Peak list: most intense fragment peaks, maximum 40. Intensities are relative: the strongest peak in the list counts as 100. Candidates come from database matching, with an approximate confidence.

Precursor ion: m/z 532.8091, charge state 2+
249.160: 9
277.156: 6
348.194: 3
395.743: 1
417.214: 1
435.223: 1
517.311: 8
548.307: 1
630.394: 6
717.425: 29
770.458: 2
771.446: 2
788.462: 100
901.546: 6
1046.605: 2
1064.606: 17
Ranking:
* YIASLK[hydroxyisobutyryl]QR	90%
Modified residues: hydroxyisobutyrylation on K6 | Error: +1.0 ppm | Share of listed intensity explained: 97% | From protein: Proteasome subunit alpha type-7 (Psma7, Q9Z2U0) | Location: 110-117 | Taxon: Mus musculus
Interpreted peaks: y3 (517.31), y4 (630.39), y5 (717.43), y6 (788.46), y7 (901.55), b2 (277.16), b3 (348.19), b4 (435.22), b5 (548.31), y6-H2O (770.46), b4-H2O (417.21), a2 (249.16), parent (1064.61)

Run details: The analysed material came from Mus musculus. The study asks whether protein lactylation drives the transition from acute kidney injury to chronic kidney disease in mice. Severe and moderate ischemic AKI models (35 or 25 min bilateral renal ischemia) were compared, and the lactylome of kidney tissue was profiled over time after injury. Experimental condition: material: kidney. The proteins had been digested by trypsin. Run on timsTOF Pro. These are deconvoluted peaks, so an ion of higher charge, the precursor included, can appear at its 1+ m/z.